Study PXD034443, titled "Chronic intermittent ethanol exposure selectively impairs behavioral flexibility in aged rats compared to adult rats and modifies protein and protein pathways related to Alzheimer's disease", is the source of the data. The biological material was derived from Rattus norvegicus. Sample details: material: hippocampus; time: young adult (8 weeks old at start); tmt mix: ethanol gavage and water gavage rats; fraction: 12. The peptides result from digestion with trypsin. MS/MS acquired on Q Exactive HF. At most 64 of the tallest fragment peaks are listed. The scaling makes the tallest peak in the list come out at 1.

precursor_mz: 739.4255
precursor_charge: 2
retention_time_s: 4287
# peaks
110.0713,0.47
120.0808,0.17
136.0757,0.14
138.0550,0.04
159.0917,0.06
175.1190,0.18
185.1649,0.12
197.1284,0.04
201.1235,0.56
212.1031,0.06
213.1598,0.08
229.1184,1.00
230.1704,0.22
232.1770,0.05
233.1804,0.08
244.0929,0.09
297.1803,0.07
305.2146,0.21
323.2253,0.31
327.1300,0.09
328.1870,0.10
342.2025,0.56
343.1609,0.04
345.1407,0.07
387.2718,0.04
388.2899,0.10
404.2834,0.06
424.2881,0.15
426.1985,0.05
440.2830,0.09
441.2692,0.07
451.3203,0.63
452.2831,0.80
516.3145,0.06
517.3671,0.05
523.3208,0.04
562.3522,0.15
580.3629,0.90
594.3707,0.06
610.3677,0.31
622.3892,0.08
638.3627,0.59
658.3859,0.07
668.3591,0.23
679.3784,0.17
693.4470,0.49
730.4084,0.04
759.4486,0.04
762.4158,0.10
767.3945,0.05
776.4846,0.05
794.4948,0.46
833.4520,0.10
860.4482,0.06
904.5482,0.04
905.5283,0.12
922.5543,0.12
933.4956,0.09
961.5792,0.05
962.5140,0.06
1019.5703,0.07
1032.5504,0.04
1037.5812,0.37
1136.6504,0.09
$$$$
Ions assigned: y1+ +K[+304.2071] (451.3203); y2+ +E (580.3629); y3+ +I (693.4470); y4+ +T (794.4948); y5+ +Q (922.5543); y6+ +D (1037.5812); y7+ +V (1136.6504); b2+ +DL (229.1184); b3+ +L (342.2025); b4+ +V (441.2692); y2-H2O+ (562.3522); y4-H2O+ (776.4846); y5-H2O+ (904.5482); y5-NH3+ (905.5283); y6-H2O+ (1019.5703); b7-H2O+ (767.3945); a2+ (201.1235); internal-LV-CO (185.1649); internal-LV (213.1598); internal-DQ (244.0929); internal-DQT-H2O (327.1300); internal-LVD (328.1870); internal-VDQ (343.1609); internal-DQT (345.1407); cleaved tag (305.2146)
What it could be:
- DLLVDQTIEK[+304.2071]: 95%
Modifications: a TMTpro tag on K10
Elemental formula: C59[13C]7H113N13[15N]2O22
Intensity explained: 55%
Backbone bonds with an ion: 8 of 9